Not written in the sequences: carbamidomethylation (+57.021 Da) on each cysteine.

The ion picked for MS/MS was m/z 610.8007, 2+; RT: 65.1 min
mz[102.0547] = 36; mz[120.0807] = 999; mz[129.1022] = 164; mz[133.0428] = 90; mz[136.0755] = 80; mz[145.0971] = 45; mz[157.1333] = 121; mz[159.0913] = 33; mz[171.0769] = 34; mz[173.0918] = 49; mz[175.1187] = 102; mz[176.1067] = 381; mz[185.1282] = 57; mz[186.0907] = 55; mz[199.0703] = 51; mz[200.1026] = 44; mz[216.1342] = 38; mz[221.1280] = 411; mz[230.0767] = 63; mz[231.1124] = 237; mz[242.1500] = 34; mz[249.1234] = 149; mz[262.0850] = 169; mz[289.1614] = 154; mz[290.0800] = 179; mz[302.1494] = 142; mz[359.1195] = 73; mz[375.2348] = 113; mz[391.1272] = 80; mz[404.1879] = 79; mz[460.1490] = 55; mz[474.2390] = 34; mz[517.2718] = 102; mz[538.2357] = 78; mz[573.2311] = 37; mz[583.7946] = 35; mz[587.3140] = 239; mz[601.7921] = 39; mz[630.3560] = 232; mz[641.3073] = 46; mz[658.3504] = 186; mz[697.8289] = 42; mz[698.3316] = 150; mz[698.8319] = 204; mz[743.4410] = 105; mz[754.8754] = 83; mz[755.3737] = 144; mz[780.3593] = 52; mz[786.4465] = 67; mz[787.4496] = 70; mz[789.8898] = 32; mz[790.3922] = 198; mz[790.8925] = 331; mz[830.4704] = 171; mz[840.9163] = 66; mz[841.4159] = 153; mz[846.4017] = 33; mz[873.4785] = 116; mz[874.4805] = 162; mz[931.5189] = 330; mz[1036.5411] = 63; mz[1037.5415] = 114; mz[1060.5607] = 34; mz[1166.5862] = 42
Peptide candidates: {"CETSILIDNR": "99%"}
Chemical formula: C49H85N15O19S | Monoisotopic mass: 1219.5867 Da | Explained intensity: 25% | Bond coverage: 9 of 9 | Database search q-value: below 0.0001 | Observed mass: 1219.587 Da
Peaks accounted for: 102.0547 (immonium E), 133.0428 (a1), 175.1187 (y1), 262.0850 (a2), 289.1614 (y2), 290.0800 (b2), 391.1272 (b3), 404.1879 (y3), 460.1490 (b4-H2O), 517.2718 (y4), 573.2311 (b5-H2O), 601.7921 (p-H2O 2+), 630.3560 (y5), 743.4410 (y6), 830.4704 (y7), 931.5189 (y8), 1060.5607 (y9)
Looks chimeric with: FTAINDEYSKAPDVTR, charge 3, m/z 609.63; its peaks: 249.1234 (b2), 375.2348 (y3), 587.3140 (y5), 658.3504 (y6), 786.4465 (y7), 873.4785 (y8), 1036.5411 (y9)

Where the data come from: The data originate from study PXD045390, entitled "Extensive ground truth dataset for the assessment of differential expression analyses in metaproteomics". Proteins were subjected to digestion with trypsin. Setup: Orbitrap Exploris 480, HCD.